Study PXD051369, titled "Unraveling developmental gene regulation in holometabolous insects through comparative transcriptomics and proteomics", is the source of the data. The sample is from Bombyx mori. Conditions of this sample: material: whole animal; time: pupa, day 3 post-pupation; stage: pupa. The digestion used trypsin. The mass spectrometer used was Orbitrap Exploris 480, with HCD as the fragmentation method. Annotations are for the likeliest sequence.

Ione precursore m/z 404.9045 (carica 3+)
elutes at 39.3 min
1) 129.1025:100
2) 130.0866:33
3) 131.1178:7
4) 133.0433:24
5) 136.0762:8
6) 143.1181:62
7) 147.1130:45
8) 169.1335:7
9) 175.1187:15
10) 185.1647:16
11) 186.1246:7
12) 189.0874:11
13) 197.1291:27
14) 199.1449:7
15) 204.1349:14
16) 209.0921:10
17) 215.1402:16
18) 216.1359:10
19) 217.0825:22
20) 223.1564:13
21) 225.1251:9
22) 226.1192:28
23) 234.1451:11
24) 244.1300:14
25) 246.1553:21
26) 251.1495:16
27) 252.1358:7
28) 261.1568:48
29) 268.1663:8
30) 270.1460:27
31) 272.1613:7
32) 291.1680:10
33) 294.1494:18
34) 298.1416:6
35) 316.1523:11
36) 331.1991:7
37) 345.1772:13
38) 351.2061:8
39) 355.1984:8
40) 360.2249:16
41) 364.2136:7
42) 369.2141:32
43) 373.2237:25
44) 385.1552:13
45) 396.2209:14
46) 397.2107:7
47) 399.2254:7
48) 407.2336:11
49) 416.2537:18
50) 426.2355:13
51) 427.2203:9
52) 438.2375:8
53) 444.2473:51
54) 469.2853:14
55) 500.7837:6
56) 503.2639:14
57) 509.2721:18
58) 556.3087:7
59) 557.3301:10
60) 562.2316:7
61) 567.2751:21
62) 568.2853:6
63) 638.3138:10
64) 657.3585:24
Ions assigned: y1 +K at 147.1130, y2 +N at 261.1568, y3 +V at 360.2249, b2 +KS at 216.1359, b3 +E at 345.1772, b4 +V at 444.2473, b5 +I at 557.3301, y1-H2O at 129.1025, y1-NH3 at 130.0866, y2-NH3 at 244.1300, y5-NH3 at 556.3087, b4-H2O at 426.2355, b4-NH3 at 427.2203, a4 at 416.2537, prec-NH3^3 at 399.2254, int. SEV-H2O at 298.1416, int. SEV at 316.1523
Best candidate: KSEVIT(-h2o)NVVNK
Reliability: very likely
PTMs: dehydration on T6 | Formula: C53H93N15O17 | Calculated monoisotopic mass: 1211.6874 Da | Measured neutral mass: 1211.692 Da